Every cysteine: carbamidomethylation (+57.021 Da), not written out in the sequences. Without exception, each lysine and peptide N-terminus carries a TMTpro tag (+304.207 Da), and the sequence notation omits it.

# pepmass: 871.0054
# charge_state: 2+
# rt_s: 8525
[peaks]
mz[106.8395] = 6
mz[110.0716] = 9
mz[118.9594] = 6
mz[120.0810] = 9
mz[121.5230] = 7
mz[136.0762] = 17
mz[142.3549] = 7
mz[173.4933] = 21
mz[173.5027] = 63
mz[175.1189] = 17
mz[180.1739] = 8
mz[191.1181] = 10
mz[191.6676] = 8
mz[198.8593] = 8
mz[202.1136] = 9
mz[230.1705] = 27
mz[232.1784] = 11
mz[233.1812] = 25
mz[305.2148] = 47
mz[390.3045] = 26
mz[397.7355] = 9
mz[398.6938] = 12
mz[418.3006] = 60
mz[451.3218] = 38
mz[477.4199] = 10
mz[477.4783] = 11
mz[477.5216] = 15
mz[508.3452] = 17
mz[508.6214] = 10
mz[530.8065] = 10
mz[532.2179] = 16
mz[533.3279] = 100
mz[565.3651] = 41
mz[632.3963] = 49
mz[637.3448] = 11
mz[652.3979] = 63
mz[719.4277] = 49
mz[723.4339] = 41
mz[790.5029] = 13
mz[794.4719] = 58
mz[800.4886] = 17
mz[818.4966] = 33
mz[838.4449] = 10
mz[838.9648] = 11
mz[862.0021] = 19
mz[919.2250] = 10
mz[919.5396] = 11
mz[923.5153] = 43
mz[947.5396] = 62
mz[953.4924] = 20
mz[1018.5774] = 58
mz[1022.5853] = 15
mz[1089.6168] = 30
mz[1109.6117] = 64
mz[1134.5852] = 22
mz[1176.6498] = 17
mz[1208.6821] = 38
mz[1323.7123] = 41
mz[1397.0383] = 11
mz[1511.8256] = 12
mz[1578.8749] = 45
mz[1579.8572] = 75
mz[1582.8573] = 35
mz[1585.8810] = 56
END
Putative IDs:
1) IDVSVEAASGGK: 0.99
Chemical formula: C63[13C]14H131N15[15N]4O25; Theoretical neutral mass: 1739.9915 Da; Share of listed intensity explained: 61%; Bond coverage: 11 of 11; From protein: Dihydrolipoyl dehydrogenase, mitochondrial (Dld, O08749); Protein positions: 289-300; Taxon: Mus musculus; Precursor neutral mass: 1739.996 Da; Stretches of unproven order: none
Annotation:
| m/z | ion |
|---|---|
| 305.21 | tag ion |
| 390.30 | a1 |
| 397.74 | y6++ |
| 418.30 | b1 |
| 451.32 | y1 |
| 508.35 | y2 |
| 533.33 | b2 |
| 565.37 | y3 |
| 632.40 | b3 |
| 652.40 | y4 |
| 719.43 | b4 |
| 723.43 | y5 |
| 790.50 | a5 |
| 794.47 | y6 |
| 800.49 | b5-H2O |
| 818.50 | b5 |
| 862.00 | precursor-H2O++ |
| 919.54 | a6 |
| 923.52 | y7 |
| 947.54 | b6 |
| 1018.58 | b7 |
| 1022.59 | y8 |
| 1089.62 | b8 |
| 1109.61 | y9 |
| 1176.65 | b9 |
| 1208.68 | y10 |
| 1323.71 | y11 |

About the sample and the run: This one is from Mus musculus. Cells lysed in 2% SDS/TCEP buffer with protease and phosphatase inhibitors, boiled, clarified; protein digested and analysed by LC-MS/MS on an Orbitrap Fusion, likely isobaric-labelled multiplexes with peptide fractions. Digested with trypsin. The mass spectrometer used was Orbitrap Fusion, with HCD as the fragmentation method.